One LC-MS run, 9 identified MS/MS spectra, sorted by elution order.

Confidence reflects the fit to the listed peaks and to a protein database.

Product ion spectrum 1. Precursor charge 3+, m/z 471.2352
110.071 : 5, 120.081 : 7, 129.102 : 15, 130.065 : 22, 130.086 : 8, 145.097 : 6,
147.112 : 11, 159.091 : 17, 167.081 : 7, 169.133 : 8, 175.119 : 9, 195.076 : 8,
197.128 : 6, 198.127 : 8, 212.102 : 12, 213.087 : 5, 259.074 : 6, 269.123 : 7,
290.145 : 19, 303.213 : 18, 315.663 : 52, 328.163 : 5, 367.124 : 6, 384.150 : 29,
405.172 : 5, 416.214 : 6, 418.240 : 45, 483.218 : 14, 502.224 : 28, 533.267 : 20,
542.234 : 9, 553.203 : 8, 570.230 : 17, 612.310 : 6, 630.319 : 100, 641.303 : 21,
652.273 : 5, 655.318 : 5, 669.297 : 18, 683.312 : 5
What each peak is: y1 (147.11); y2 (303.21); y3 (418.24); y4 (533.27); y5 (630.32); y5(2+) (315.66); b2 (197.13); b5 (483.22); b6 (669.30); y1-H2O (129.10); y1-NH3 (130.09); y5-H2O (612.31); b6-NH3 (652.27); a2 (169.13); a6 (641.30); internal-PN (212.10); internal-PD (213.09); internal-PNG (269.12); internal-PNGD (384.15); internal-PNGDW (570.23); internal-PNGDWI (683.31); imm(W) (159.09)
Ranked matches: {"VPNGDWIPDDRK": "very strong"}

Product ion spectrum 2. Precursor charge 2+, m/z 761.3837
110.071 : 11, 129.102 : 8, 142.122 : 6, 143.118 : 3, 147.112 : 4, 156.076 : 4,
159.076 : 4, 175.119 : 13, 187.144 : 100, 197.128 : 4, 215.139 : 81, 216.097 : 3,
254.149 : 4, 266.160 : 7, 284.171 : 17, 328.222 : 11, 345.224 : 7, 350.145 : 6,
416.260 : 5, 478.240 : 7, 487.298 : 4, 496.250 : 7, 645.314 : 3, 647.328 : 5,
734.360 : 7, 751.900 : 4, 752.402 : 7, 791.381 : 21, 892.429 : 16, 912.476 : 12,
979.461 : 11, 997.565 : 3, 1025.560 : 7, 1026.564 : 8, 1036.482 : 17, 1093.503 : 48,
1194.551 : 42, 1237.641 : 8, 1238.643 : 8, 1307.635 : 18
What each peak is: y1 (175.12); y3 (345.22); y4 (416.26); y5 (487.30); y6 (647.33); y7 (734.36); y8 (791.38); y9 (892.43); y10 (979.46); y11 (1036.48); y12 (1093.50); y13 (1194.55); y14 (1307.64); b2 (215.14); b3 (328.22); y14-H2O(2+) (645.31); b2-H2O (197.13); a2 (187.14); internal-TG (159.08); internal-TGG (216.10)
Ranked matches: {"TILTGGSTGSC(+57.02)AAGIR": "strong"}

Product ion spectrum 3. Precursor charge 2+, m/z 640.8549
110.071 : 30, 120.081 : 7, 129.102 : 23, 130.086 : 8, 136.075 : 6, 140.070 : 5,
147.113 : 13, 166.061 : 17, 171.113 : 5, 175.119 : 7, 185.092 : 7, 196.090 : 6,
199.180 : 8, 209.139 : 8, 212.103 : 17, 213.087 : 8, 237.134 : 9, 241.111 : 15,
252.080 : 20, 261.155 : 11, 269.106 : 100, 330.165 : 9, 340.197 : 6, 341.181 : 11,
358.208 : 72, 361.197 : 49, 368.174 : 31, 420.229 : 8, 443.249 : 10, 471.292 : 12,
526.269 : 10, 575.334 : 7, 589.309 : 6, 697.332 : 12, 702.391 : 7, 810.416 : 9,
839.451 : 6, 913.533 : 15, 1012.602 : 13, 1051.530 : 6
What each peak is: y1 (147.11); y2 (261.16); y3 (358.21); y4 (471.29); y8 (913.53); y9 (1012.60); y10(2+) (575.33); b2 (269.11); b3 (368.17); b6 (697.33); b7 (810.42); y1-H2O (129.10); y1-NH3 (130.09); y3-H2O (340.20); y3-NH3 (341.18); a2 (241.11); internal-HV-CO (209.14); internal-PN (212.10); internal-HV (237.13); internal-SIE (330.17); internal-SIEI (443.25); imm(H) (110.07)
Ranked matches: {"MHVSIEILPNK": "very strong"}

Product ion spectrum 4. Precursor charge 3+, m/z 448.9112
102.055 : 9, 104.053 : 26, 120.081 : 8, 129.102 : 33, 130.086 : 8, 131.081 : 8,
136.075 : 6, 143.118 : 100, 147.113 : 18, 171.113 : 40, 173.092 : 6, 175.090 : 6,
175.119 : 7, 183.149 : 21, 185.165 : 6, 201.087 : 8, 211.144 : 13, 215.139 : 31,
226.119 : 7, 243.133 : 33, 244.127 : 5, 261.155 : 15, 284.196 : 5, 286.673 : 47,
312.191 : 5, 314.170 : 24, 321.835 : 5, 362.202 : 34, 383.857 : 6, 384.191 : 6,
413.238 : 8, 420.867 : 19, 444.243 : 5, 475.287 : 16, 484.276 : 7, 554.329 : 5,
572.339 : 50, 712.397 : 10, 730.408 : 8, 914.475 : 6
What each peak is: y1 (147.11); y2 (261.16); y2(2+) (131.08); y3 (362.20); y4 (475.29); y5 (572.34); y5(2+) (286.67); y7 (730.41); b2 (171.11); b3 (284.20); b4 (413.24); b5 (484.28); y1-H2O (129.10); y1-NH3 (130.09); y2-NH3 (244.13); y3-NH3(2+) (173.09); y5-H2O (554.33); y7-H2O (712.40); y9-H2O (914.48); a2 (143.12); internal-PL-CO (183.15); internal-EA (201.09); internal-PL (211.14); internal-LT (215.14); internal-IE (243.13); internal-TPL (312.19); internal-IEA (314.17); imm(E) (102.06); imm(M) (104.05)
Ranked matches: {"AVIEAMGTPLTNK": "very strong"}

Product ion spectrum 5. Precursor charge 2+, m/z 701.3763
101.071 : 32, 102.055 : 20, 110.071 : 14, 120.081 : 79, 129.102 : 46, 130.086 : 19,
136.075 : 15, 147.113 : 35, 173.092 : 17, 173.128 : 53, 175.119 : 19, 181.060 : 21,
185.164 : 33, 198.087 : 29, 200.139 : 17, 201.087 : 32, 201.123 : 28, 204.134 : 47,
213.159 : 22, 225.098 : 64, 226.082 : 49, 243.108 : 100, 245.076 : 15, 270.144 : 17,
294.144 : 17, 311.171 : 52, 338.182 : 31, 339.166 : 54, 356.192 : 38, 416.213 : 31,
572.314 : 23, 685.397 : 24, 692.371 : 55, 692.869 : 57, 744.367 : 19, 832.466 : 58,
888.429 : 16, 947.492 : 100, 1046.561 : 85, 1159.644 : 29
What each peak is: y1 (147.11); y2 (204.13); y4 (416.21); y5 (572.31); y6 (685.40); y7 (832.47); y8 (947.49); y9 (1046.56); y10 (1159.64); b2 (243.11); b3 (356.19); y1-H2O (129.10); y1-NH3 (130.09); b2-H2O (225.10); b2-NH3 (226.08); b3-H2O (338.18); b3-NH3 (339.17); a1 (101.07); precursor-H2O(2+) (692.37); precursor-NH3(2+) (692.87); internal-IV-CO (185.16); internal-IV (213.16); imm(F) (120.08)
Ranked matches: {"QNIVDFLRPDGK": "very strong"}

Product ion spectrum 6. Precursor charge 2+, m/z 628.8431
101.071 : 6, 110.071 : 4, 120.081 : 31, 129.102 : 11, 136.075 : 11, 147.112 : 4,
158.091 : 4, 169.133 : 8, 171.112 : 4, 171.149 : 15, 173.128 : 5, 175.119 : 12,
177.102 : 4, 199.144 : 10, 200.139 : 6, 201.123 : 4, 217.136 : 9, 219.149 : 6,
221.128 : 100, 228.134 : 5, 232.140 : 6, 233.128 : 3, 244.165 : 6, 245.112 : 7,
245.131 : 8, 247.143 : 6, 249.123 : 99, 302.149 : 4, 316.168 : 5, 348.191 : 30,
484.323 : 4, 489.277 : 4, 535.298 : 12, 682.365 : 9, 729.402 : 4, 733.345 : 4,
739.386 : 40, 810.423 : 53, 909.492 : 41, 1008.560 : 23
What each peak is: y1 (175.12); y2 (232.14); y5 (535.30); y6 (682.37); y7 (739.39); y8 (810.42); y9 (909.49); y10 (1008.56); b2 (249.12); b3 (348.19); y1-NH3 (158.09); a2 (221.13); internal-VA (171.11); internal-VV-CO (171.15); internal-VV (199.14); internal-FV-CO (219.15); internal-VAG (228.13); internal-FV (247.14); imm(F) (120.08)
Ranked matches: {"TFVVAGFGFVGR": "very strong"}

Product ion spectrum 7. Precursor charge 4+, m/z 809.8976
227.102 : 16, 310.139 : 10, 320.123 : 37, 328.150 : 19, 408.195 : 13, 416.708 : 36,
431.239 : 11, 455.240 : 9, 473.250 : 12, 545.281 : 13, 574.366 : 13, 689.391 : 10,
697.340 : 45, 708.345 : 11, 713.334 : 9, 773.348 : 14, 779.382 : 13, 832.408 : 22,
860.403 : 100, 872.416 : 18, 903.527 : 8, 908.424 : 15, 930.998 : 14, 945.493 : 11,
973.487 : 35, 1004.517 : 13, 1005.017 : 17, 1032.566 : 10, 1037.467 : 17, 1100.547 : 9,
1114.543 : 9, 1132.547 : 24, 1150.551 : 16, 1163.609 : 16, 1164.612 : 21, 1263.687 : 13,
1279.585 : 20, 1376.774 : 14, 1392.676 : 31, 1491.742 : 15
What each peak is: y3 (431.24); y4 (545.28); y5 (708.35); y6 (779.38); y7 (908.42); y8 (1037.47); y9 (1150.55); y10 (1279.59); y11 (1392.68); y12 (1491.74); y19(2+) (1132.55); b4 (455.24); b7 (697.34); b8 (860.40); b9 (973.49); b20(2+) (1100.55); a8 (832.41); a9 (945.49); internal-PE (227.10); internal-PET-H2O (310.14); internal-PET (328.15)
Ranked matches: {"FGIHGGQYIPETLM(+15.99)NAVIELEEAYNHFK": "very strong"}

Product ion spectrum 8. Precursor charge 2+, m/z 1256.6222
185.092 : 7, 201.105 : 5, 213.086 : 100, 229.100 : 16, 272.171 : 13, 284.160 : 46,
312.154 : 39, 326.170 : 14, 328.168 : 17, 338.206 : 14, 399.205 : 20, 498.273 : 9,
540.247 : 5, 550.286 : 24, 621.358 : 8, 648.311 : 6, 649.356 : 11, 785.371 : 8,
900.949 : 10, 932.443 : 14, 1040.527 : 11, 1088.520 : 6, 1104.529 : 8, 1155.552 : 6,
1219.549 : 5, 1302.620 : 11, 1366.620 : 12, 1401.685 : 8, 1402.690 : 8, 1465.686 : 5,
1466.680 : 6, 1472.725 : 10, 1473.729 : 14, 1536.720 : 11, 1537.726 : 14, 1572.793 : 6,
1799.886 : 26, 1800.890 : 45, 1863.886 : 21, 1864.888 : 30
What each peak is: y2 (272.17); y5 (648.31); y6 (785.37); y7 (932.44); y9 (1104.53); y10 (1219.55); y11 (1366.62); y12 (1465.69); y13 (1536.72); y16 (1863.89); b3 (338.21); b5 (550.29); b6 (649.36); y9-CH4SO (1040.53); y10-CH4SO (1155.55); y11-CH4SO (1302.62); y12-CH4SO (1401.69); y13-CH4SO (1472.73); y16-CH4SO (1799.89); a6 (621.36); internal-PDV (312.15); internal-LPD (326.17); internal-VPM (328.17); internal-PMVA (399.21); internal-PMVAV (498.27); internal-PDVPM (540.25); y12-CH4SO+i (1402.69); y12+i (1466.68); y13-CH4SO+i (1473.73); y13+i (1537.73); y16-CH4SO+i (1800.89); y16+i (1864.89)
Ranked matches: {"(-17.03)-QILPDVPMVAVFDTAFHQTM(+15.99)PR": "very strong"}

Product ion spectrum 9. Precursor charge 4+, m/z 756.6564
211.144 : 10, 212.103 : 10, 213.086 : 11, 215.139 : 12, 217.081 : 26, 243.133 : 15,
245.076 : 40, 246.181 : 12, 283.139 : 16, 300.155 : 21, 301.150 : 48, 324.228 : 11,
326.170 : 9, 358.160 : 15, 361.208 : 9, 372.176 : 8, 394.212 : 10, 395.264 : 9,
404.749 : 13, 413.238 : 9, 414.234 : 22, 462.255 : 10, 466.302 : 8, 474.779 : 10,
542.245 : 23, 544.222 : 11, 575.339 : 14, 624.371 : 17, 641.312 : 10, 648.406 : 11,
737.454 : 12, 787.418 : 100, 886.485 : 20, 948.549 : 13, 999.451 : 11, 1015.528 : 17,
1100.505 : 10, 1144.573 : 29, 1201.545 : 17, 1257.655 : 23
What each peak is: y2 (246.18); y3 (361.21); y4 (462.26); y5 (575.34); y7 (787.42); y7(2+) (394.21); y8 (886.49); y9 (1015.53); y10 (1144.57); y11 (1257.66); b3 (301.15); b4 (414.23); b6 (624.37); b7 (737.45); b3-H2O (283.14); b10-H2O (948.55); internal-LP (211.14); internal-PD (213.09); internal-LT (215.14); internal-SE (217.08); internal-IE (243.13); internal-LPI (324.23); internal-EVP (326.17); internal-EEV (358.16); internal-IEE (372.18); internal-PIIA (395.26); internal-PIIAA (466.30); internal-PDLTD (542.25); internal-PDLTDV (641.31)
Ranked matches: {"NSVLPIIAASILGDSESVIEEVPDLTDVK": "strong"}

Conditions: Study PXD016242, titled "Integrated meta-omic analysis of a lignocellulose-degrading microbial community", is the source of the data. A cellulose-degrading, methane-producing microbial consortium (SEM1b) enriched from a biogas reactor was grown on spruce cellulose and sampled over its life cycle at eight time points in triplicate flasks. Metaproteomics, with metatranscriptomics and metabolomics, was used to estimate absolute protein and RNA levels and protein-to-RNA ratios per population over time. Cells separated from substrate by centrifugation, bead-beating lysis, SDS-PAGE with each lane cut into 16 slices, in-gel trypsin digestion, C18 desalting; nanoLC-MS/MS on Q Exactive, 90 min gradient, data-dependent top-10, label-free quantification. Conditions of this sample: organism: SEM1b microbial consortium (Ruminiclostridium thermocellum, Coprothermobacter proteolyticus, Methanothermobacter thermautotrophicus and others); material: cells from culture; medium: spruce cellulose medium; time: 18 h. The protease used was trypsin. MS instrument: Q Exactive | fragmentation: HCD.